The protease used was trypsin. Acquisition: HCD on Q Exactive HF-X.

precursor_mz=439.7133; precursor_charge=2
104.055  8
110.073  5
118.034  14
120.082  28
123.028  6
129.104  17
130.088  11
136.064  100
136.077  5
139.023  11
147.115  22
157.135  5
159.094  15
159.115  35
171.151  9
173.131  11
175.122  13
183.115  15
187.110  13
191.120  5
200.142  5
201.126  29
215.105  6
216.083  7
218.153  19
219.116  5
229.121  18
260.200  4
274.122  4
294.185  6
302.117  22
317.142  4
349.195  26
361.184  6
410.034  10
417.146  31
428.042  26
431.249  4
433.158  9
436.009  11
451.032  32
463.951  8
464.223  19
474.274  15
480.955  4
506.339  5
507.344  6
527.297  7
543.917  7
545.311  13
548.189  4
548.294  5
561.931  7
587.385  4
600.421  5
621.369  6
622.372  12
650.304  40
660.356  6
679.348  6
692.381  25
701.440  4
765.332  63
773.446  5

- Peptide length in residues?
  It contains 7 residues.

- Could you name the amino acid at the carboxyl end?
  That is lysine (K).

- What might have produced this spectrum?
  - IDWDMAK [0.99]

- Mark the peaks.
  147.115 → y1
218.153 → y2
349.195 → y3
464.223 → y4
650.304 → y5
765.332 → y6
229.121 → b2
129.104 → y1-H2O
130.088 → y1-NH3
200.142 → y2-H2O
317.142 → y5-NH3++
201.126 → a2
417.146 → internal DWD
433.158 → internal WDM
548.189 → internal DWDM
104.055 → M immonium
159.094 → W immonium

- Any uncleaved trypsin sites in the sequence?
  Missed sites: 0.

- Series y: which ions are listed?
  y1, y2, y3, y4, y5 and y6.

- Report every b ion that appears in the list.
  b2.

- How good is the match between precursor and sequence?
  From the calculated m/z, 439.7075, an error of +13.3 ppm follows.